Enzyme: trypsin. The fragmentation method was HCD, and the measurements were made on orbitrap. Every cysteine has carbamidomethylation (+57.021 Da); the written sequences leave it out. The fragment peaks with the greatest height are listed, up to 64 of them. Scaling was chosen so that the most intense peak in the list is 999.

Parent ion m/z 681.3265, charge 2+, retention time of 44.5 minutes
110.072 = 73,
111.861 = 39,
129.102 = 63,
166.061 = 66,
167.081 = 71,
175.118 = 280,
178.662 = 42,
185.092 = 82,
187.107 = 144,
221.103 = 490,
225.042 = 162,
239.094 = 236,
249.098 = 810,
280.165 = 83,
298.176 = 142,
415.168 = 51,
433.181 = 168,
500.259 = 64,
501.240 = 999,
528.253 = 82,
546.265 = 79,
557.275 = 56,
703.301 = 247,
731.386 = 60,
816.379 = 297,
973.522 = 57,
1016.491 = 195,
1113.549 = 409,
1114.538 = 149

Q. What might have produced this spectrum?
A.
* [-17.0265]-QHPSLLSDPNDR - 99%

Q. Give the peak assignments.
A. y4 = 501.240; b2 = 249.098; a2 = 221.103; y10 = 1113.549; y7 = 816.379; y1 = 175.118; y6 = 703.301; y9 = 1016.491; b4 = 433.181; int(PSL) = 298.176; int(PSL-H2O) = 280.165; int(PS) = 185.092; b5-H2O = 528.253; b5 = 546.265; imm(H) = 110.072; int(PS-H2O) = 167.081; y10^2 = 557.275; b4-H2O = 415.168

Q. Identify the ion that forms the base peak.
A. m/z 501.240 is labelled y4, which refers to the last 4 residues (PNDR), charge 1+.

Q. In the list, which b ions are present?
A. b2, b4 and b5.